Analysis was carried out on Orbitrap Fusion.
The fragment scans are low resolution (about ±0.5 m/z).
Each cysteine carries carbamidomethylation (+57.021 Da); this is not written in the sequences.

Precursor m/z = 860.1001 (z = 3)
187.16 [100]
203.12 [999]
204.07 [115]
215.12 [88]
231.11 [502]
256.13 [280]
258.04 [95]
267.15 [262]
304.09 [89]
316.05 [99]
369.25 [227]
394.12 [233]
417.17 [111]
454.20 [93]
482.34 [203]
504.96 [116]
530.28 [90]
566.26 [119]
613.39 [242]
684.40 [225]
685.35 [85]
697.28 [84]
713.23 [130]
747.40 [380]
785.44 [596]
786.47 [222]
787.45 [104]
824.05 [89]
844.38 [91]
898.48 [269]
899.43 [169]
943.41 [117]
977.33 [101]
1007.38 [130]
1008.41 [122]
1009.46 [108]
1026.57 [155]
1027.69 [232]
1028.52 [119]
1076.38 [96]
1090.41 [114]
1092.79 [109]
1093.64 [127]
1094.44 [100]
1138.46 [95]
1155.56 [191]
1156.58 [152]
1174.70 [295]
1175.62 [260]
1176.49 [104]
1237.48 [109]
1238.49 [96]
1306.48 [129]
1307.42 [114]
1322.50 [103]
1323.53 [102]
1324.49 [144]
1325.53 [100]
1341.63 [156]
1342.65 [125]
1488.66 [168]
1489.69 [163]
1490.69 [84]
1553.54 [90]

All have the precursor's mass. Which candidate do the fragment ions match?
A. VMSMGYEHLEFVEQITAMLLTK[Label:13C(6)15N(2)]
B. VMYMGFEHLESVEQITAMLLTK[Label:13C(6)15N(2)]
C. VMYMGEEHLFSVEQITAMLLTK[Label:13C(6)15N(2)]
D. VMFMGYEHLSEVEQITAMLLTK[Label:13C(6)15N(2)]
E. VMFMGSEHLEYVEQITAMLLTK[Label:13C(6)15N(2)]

Option C: VMYMGEEHLFSVEQITAMLLTK[Label:13C(6)15N(2)].

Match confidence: 99%
Fragment ions:
ion	m/z
a2	203.12
b2	231.11
y2	256.13
y3	369.25
b3	394.12
y4	482.34
y5	613.39
y6	684.40
y6 isotope	685.35
y7	785.44
y7 isotope	786.47
y8	898.48
y8 isotope	899.43
b8	977.33
y9	1026.57
y18++	1027.69
b9	1090.41
y10	1155.56
y10 isotope	1156.58
y20++	1174.70
b10	1237.48
b10 isotope	1238.49
b11-H2O	1306.48
b11-H2O isotope	1307.42
b11	1324.49
b11 isotope	1325.53
y12	1341.63
y12 isotope	1342.65
y13	1488.66
y13 isotope	1489.69